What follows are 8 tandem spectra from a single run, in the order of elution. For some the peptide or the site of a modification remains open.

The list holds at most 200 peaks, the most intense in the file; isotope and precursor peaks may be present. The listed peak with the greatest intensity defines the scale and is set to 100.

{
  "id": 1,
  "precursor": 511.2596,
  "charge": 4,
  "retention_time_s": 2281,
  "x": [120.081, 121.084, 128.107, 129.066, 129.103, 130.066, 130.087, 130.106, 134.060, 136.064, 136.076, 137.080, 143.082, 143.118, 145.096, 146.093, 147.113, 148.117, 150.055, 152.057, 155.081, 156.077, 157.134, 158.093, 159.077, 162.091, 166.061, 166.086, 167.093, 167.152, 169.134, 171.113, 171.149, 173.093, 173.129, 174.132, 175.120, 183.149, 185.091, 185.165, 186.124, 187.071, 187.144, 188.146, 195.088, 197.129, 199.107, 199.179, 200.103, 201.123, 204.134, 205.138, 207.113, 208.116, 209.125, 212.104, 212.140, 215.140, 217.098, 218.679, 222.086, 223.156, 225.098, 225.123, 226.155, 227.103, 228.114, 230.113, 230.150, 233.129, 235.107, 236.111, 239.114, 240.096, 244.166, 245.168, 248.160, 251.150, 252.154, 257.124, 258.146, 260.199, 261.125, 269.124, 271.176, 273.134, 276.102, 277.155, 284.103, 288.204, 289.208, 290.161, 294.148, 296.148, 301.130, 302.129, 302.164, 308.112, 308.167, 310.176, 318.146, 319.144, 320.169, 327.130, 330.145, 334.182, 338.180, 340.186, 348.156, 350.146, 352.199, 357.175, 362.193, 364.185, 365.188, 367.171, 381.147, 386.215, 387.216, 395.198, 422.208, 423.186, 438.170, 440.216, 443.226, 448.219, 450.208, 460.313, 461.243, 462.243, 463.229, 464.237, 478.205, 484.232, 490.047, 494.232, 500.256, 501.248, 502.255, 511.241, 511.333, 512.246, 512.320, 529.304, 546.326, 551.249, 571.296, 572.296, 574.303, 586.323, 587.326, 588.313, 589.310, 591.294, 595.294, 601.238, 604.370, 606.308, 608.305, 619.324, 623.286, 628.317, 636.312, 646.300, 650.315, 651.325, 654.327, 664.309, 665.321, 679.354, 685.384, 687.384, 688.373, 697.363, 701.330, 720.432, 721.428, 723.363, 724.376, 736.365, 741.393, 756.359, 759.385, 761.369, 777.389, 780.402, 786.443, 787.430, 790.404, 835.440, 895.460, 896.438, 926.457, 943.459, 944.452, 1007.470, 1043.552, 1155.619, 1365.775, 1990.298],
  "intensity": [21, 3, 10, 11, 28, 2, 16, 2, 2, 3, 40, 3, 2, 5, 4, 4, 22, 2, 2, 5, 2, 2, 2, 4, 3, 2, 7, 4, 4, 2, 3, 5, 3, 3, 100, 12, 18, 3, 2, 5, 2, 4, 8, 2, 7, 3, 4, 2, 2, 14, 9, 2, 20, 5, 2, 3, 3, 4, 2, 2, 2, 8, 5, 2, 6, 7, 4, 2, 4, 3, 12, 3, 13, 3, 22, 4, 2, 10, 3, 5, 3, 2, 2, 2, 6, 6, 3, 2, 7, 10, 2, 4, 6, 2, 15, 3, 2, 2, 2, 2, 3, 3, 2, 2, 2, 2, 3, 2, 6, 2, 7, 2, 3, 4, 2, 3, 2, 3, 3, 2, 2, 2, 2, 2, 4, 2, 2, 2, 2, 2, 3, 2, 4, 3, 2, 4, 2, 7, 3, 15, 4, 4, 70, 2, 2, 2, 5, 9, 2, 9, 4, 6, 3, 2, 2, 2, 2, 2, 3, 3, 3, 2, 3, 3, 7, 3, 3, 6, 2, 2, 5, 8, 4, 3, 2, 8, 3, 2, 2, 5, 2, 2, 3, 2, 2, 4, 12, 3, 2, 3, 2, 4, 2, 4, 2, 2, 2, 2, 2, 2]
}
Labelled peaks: {"175.12": "y1 +R", "288.20": "y2 +I", "759.39": "y6", "1043.55": "y8 +QR", "586.32": "y9++ +Q", "257.12": "b2 +QQ", "158.09": "y1-NH3", "271.18": "y2-NH3", "500.26": "y4-NH3", "741.39": "y6-H2O", "239.11": "b2-H2O", "240.10": "b2-NH3", "289.21": "y2 isotope"}
Putative IDs:
* QQADAEARQQREIDNIR as its M+1 isotope, 0.60

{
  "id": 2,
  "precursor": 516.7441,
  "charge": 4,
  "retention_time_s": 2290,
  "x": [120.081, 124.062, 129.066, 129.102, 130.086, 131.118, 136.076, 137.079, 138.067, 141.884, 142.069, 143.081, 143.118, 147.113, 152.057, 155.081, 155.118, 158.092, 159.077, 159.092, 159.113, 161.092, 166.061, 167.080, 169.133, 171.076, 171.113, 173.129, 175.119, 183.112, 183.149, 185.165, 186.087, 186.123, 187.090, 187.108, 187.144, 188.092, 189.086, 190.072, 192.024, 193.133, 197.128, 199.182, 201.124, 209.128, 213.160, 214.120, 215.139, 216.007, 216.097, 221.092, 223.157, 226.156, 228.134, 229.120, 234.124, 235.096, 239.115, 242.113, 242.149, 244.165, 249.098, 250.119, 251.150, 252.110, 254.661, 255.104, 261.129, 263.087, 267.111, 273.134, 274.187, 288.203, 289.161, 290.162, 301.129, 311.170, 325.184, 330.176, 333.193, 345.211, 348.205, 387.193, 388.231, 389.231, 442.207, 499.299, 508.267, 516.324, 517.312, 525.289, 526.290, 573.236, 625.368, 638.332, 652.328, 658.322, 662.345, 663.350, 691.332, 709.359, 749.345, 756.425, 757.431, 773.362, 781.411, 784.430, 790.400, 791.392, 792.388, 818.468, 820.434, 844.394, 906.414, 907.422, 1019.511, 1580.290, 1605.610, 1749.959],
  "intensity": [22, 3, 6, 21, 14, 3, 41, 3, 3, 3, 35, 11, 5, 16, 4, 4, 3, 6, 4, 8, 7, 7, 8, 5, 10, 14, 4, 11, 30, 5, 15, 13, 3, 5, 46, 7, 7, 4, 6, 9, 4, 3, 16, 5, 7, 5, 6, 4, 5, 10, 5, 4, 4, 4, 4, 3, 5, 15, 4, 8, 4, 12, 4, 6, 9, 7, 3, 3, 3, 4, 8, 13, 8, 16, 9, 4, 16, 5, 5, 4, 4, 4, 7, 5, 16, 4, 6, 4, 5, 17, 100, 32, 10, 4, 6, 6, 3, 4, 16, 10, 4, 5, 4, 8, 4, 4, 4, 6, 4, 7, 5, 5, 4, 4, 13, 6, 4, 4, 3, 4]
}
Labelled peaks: {"175.12": "y1 +R", "274.19": "y2 +V", "388.23": "y3 +N", "525.29": "y4 +H", "662.35": "y5 +H", "791.39": "y6 +E", "906.41": "y7 +D", "1019.51": "y8 +I", "263.09": "b2 +MM", "773.36": "b6", "158.09": "y1-NH3", "508.27": "y4-NH3", "387.19": "y6-H2O++", "844.39": "y14-NH3++", "235.10": "a2", "348.21": "internal PLH", "136.08": "Y immonium", "137.08": "Y immonium isotope", "389.23": "y3 isotope", "526.29": "y4 isotope", "663.35": "y5 isotope", "792.39": "y6 isotope", "907.42": "y7 isotope"}
Putative IDs:
* MMPLHYGSQIDEHHNVR, 0.99
Termini: one end was not made by the enzyme | Residues whose order the peaks leave open: P3-Y6, G7-Q9

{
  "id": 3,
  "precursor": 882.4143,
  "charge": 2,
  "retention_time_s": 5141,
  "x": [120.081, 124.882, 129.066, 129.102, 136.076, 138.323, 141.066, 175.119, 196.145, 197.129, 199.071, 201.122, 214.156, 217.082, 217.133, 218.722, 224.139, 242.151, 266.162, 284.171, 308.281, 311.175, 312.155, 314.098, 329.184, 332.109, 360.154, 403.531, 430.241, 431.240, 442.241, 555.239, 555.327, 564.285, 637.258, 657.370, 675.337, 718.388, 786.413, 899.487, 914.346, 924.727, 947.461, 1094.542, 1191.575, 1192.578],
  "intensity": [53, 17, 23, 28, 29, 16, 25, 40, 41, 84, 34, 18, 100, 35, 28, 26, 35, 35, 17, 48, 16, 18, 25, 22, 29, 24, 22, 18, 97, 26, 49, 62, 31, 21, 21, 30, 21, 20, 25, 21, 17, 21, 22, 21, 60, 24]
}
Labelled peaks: {"284.17": "y2 +HK", "442.24": "y4 +SA", "555.33": "y5 +L", "718.39": "y6 +Y", "947.46": "y8 +NN[Deamidated]", "1094.54": "y9 +F", "1191.58": "y10 +P", "242.15": "b2 +QL", "329.18": "b3 +S", "129.10": "y1-H2O", "266.16": "y2-H2O", "224.14": "b2-H2O", "311.18": "b3-H2O", "312.16": "b3-NH3", "555.24": "b5-H2O", "214.16": "a2", "199.07": "internal SE-H2O", "201.12": "internal LS", "217.08": "internal SE", "314.10": "internal SED-H2O", "332.11": "internal SED", "360.15": "internal DPF", "120.08": "F immonium", "136.08": "Y immonium", "1192.58": "y10 isotope"}
Putative IDs:
* QLSEDPFNN[Deamidated]YLSAHK, 0.75
* QLSEDPFN[Deamidated]NYLSAHK, 0.25
The site of the modification is ambiguous.

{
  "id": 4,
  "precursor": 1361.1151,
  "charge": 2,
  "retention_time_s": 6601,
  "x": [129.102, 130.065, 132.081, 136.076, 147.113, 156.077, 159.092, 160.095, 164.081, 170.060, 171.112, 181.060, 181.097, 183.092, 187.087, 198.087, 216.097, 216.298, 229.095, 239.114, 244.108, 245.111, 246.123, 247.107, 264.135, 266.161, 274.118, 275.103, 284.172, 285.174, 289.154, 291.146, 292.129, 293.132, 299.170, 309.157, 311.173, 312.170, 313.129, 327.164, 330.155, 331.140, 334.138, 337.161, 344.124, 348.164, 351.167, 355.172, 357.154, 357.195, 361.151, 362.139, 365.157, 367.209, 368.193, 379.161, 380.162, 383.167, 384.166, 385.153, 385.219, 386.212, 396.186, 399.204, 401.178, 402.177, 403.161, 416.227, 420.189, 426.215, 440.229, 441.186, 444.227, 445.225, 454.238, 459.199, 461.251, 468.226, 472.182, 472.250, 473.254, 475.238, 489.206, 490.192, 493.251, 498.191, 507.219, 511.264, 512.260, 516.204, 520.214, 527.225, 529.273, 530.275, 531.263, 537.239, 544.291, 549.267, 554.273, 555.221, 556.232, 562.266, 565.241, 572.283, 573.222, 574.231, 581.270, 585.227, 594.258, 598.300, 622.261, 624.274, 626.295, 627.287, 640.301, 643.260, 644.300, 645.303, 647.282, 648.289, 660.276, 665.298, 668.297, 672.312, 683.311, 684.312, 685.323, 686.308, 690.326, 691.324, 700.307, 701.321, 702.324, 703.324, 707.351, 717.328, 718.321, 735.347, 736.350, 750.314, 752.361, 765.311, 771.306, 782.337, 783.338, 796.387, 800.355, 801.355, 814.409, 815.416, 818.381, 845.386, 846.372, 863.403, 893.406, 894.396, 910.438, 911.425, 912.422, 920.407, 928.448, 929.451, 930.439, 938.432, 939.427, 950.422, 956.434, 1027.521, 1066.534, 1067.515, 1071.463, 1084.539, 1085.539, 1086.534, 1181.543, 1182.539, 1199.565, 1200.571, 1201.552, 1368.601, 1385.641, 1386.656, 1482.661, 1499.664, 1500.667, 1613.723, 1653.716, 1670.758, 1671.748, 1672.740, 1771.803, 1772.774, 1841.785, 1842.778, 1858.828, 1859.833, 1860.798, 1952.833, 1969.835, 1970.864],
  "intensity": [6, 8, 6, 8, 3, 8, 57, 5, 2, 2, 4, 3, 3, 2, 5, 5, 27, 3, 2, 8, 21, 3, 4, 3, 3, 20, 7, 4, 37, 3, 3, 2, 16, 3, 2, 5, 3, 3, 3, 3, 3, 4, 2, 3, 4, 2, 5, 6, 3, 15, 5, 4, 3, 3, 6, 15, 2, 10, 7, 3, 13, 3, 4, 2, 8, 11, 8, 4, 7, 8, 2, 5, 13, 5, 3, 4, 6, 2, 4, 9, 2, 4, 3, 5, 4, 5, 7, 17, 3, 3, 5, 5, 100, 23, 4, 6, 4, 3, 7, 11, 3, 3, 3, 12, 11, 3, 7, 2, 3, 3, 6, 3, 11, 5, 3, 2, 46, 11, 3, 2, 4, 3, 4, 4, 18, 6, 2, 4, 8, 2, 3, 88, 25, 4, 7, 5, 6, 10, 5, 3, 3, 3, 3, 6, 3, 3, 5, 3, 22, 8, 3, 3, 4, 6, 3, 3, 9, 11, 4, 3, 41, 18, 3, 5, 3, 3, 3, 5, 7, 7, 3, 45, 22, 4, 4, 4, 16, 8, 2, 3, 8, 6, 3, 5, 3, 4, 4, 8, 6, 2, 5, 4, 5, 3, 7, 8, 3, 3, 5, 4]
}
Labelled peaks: {"147.11": "y1 +K", "284.17": "y2 +H", "385.22": "y3 +T", "472.25": "y4 +S", "529.27": "y5 +G", "644.30": "y6 +N[Deamidated]", "701.32": "y7 +G", "814.41": "y8 +I", "928.45": "y9 +N", "1027.52": "y10 +V", "1084.54": "y11 +G", "1199.57": "y12 +D", "1385.64": "y13 +W", "1613.72": "y15 +NN", "1670.76": "y16 +G", "1771.80": "y17 +T", "1858.83": "y18 +S", "171.11": "b2 +LG", "357.20": "b3 +W", "444.23": "b4 +S", "572.28": "b5 +Q", "735.35": "b6 +Y", "863.40": "b7 +Q", "129.10": "y1-H2O", "266.16": "y2-H2O", "367.21": "y3-H2O", "368.19": "y3-NH3", "454.24": "y4-H2O", "511.26": "y5-H2O", "626.30": "y6-H2O", "683.31": "y7-H2O", "796.39": "y8-H2O", "910.44": "y9-H2O", "911.43": "y9-NH3", "1066.53": "y11-H2O", "1067.52": "y11-NH3", "1181.54": "y12-H2O", "1182.54": "y12-NH3", "1368.60": "y13-NH3", "1482.66": "y14-NH3", "1653.72": "y16-NH3", "1841.79": "y18-NH3", "426.22": "b4-H2O", "554.27": "b5-H2O", "717.33": "b6-H2O", "718.32": "b6-NH3", "845.39": "b7-H2O", "846.37": "b7-NH3", "416.23": "a4", "544.29": "a5", "707.35": "a6", "198.09": "internal SQ-H2O", "216.10": "internal SQ", "229.10": "internal NN", "239.11": "internal TH", "244.11": "internal GW", "246.12": "internal WS-CO", "264.14": "internal QY-CO", "274.12": "internal WS", "292.13": "internal QY", "313.13": "internal GWS-H2O", "331.14": "internal GWS", "361.15": "internal SQY-H2O", "379.16": "internal SQY", "383.17": "internal GSTH", "384.17": "internal WSQ-H2O", "402.18": "internal WSQ", "420.19": "internal QYQ", "459.20": "internal GWSQ", "507.22": "internal SQYQ", "565.24": "internal WSQY", "136.08": "Y immonium", "159.09": "W immonium", "160.10": "W immonium isotope", "245.11": "internal GW isotope", "285.17": "y2 isotope", "293.13": "internal QY isotope", "380.16": "internal SQY isotope", "473.25": "y4 isotope", "530.28": "y5 isotope", "645.30": "y6 isotope", "684.31": "y7-H2O isotope", "702.32": "y7 isotope", "703.32": "y7 2nd isotope", "736.35": "b6 isotope", "815.42": "y8 isotope", "912.42": "y9-NH3 isotope", "929.45": "y9 isotope", "1085.54": "y11 isotope", "1086.53": "y11 2nd isotope", "1200.57": "y12 isotope", "1386.66": "y13 isotope", "1671.75": "y16 isotope", "1672.74": "y16 2nd isotope", "1842.78": "y18-NH3 isotope", "1859.83": "y18 isotope"}
Putative IDs:
* LGWSQYQSTGNNWDGVNIGN[Deamidated]GSTHK, 0.99
Residues whose order the peaks leave open: L1-G2

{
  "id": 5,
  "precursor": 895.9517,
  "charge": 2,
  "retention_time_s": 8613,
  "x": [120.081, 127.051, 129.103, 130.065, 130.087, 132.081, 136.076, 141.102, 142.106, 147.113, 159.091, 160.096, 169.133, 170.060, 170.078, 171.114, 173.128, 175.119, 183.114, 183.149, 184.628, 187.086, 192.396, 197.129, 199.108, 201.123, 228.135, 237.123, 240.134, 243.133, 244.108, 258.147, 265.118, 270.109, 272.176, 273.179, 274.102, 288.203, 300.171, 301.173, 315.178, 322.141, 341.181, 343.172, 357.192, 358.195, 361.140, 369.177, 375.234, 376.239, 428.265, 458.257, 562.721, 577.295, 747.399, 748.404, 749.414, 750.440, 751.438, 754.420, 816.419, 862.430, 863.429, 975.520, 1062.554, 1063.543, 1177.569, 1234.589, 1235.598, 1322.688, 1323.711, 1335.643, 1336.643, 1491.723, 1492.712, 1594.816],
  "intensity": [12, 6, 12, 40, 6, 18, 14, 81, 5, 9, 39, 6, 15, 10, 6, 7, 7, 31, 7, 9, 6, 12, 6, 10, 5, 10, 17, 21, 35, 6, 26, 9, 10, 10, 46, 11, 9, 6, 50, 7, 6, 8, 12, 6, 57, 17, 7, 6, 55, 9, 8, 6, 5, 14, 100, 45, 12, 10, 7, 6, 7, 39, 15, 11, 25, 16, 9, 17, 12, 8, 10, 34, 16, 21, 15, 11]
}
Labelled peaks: {"175.12": "y1 +R", "288.20": "y2 +L", "375.23": "y3 +S", "577.30": "y5 +SD", "747.40": "y7 +GL", "862.43": "y8 +N[Deamidated]", "975.52": "y9 +L", "1177.57": "y11 +DS", "1234.59": "y12 +G", "1335.64": "y13 +T", "1491.72": "y15 +GV", "300.17": "b2 +IW", "357.19": "b3 +G", "272.18": "a2", "171.11": "internal GL", "173.13": "internal VT-CO", "183.11": "internal VT-H2O", "201.12": "internal VT", "240.13": "internal GVT-H2O", "244.11": "internal WG", "258.15": "internal GVT", "274.10": "internal TGD", "159.09": "W immonium", "160.10": "W immonium isotope", "273.18": "a2 isotope", "301.17": "b2 isotope", "358.20": "b3 isotope", "376.24": "y3 isotope", "748.40": "y7 isotope", "749.41": "y7 2nd isotope", "863.43": "y8 isotope", "1235.60": "y12 isotope", "1336.64": "y13 isotope"}
Putative IDs:
* IWGVTGDSLN[Deamidated]GLSDSLR, 0.99
Residues whose order the peaks leave open: I1-W2, D7-S8, G11-L12, S13-D14

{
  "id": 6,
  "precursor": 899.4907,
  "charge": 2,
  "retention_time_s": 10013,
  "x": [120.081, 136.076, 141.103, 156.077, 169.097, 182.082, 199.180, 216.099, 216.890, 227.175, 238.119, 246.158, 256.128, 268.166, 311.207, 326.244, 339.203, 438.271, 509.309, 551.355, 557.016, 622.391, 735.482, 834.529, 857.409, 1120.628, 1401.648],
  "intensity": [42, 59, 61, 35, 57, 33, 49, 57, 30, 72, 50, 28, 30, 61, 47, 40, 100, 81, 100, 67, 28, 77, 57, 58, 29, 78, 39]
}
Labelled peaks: {"182.08": "y1 +Y", "169.10": "b2 +AP", "339.20": "b4 +GL", "509.31": "b6 +AV", "622.39": "b7 +I", "735.48": "b8 +L", "834.53": "b9 +V", "1120.63": "b12 +GDN", "141.10": "a2", "311.21": "a4", "199.18": "internal IL-CO", "216.10": "internal SQ", "227.18": "internal IL", "238.12": "internal PAS-H2O", "256.13": "internal PAS", "268.17": "internal PGL", "326.24": "internal VIL", "438.27": "internal PGLAV", "551.36": "internal PGLAVI", "136.08": "Y immonium"}
Putative IDs:
* APGLAVILVGDNPASQIY, 0.90
Termini: one end was not made by the enzyme | Residues whose order the peaks leave open: A1-P2, G3-L4, A5-V6, G10-N12, P13-I17

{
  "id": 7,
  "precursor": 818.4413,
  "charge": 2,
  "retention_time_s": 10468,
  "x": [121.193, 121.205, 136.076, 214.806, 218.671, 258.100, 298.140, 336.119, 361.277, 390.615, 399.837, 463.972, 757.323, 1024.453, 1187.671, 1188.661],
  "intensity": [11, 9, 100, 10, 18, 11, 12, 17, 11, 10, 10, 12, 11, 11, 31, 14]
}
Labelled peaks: {"1187.67": "y10", "336.12": "b3 +DGY", "298.14": "internal PEA", "136.08": "Y immonium"}
Putative IDs:
* DGYLPEALLNYLVR, 0.60

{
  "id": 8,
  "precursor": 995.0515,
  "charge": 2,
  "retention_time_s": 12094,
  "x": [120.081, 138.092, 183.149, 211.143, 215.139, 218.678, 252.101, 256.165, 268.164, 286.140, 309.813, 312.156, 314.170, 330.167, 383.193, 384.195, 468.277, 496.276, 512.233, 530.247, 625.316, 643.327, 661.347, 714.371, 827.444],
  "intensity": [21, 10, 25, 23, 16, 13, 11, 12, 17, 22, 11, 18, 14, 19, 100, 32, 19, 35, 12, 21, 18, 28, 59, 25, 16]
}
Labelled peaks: {"661.35": "y6", "330.17": "b3 +IDT", "643.33": "b6 +LEA", "827.44": "b8 +IA", "312.16": "b3-H2O", "625.32": "b6-H2O", "256.17": "internal AIA", "268.16": "internal PLG", "286.14": "internal LGD", "314.17": "internal LEA", "383.19": "internal PLGD", "496.28": "internal PLGDL", "120.08": "F immonium", "384.20": "internal PLGD isotope"}
Putative IDs:
* IDTLEAIAIALGFPLGDLF, 0.60

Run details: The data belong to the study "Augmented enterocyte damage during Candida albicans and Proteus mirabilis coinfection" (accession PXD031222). Species in the dataset: Candida albicans and Proteus mirabilis HI4320. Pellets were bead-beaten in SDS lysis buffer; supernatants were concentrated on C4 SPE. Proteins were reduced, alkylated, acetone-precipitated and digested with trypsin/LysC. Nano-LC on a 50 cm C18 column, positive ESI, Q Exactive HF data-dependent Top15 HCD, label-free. The sample: strain: HI4320; medium: KBM cell culture medium; treatment: none (unconditioned medium); time: 5 h. Proteins were digested with trypsin. What were the spectra measured on? Q Exactive HF.